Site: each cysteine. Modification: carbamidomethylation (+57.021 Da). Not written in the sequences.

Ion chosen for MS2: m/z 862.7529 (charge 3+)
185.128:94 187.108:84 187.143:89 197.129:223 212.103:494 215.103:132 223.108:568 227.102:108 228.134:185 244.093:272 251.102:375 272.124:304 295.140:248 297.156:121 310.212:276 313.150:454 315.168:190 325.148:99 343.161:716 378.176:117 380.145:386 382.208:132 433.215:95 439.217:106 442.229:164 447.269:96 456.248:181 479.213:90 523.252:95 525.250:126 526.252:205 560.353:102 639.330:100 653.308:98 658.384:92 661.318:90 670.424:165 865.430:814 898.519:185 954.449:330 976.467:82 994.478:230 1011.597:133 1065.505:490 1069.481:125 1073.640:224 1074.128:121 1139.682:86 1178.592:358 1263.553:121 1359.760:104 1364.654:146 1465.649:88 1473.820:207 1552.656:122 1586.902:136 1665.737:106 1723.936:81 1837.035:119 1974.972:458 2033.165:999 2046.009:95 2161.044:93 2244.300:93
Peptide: SYEVSLENQTASVIAEPELSYEK
Chance of being right: 99%
Modified residues: none
Calculated monoisotopic mass: 2585.2385 Da
Matched intensity: 32%
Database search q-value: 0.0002
Observed mass: 2585.237 Da
Order not fixed by the main ion series: S1-Y2, S5-L6, E7-V13, P17-E18, Y21-K23
Annotated peaks: 223.108 a2, 251.102 b2, 380.145 b3, 433.215 y7^2+, 439.217 y3, 479.213 b4, 526.252 y4, 639.330 y5, 661.318 b6-H2O, 865.430 y7, 954.449 y17^2+, 976.467 y8-H2O, 994.478 y8, 1065.505 y9, 1178.592 y10

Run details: The sample was sourced from Verticillium dahliae JR2. Sample details: strain: JR2; material: mycelium; medium: potato dextrose medium; time: 5 days growth; extract: GFP-Trap pull-down eluate. enzyme=trypsin. MS used: Q Exactive HF. Fragment peaks have been charge-reduced to 1+ wherever their charge could be determined.